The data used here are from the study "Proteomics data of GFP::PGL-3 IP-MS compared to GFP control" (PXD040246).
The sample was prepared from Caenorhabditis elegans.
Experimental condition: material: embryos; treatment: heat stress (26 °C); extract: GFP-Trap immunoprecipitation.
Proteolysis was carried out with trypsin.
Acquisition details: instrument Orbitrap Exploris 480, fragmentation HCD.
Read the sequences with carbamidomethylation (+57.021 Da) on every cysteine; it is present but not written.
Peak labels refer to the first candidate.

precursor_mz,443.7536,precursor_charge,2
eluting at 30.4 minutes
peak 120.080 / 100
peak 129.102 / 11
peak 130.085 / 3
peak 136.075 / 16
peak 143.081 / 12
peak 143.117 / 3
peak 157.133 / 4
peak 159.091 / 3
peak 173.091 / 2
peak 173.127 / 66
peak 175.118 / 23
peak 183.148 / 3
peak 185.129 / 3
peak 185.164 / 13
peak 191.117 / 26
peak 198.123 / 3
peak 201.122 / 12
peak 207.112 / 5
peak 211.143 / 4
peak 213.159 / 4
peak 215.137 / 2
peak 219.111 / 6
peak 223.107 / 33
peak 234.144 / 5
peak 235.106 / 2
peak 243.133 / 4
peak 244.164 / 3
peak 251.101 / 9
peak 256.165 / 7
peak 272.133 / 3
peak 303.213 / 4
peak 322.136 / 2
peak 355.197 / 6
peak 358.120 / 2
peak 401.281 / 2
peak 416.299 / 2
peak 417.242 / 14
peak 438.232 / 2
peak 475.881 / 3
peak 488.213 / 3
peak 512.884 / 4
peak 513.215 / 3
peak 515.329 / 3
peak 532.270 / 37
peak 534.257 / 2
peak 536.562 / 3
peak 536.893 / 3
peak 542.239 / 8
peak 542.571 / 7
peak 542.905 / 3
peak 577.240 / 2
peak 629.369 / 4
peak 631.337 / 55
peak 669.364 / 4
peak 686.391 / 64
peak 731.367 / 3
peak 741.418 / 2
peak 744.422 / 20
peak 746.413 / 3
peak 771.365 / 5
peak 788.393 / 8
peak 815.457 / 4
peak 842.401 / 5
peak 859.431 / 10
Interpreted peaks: b2 = 143.081, y1 = 175.118, b3 = 256.165, y3 = 417.242, y4 = 532.270, y5 = 631.337, y6 = 744.422, y7 = 815.457
Top candidate: AAIVDLER
Certainty: 99%
Close rivals: none
Mods: none | Formula: C38H67N11O13 | Precursor error: +0.8 ppm | Explained intensity: 25% | Bonds covered: 6 of 7 | From protein: J domain-containing protein (dnj-7, P91189) | Location: 78-85 | Protein's organism: Caenorhabditis elegans | Residues whose order the peaks leave open: L6-E7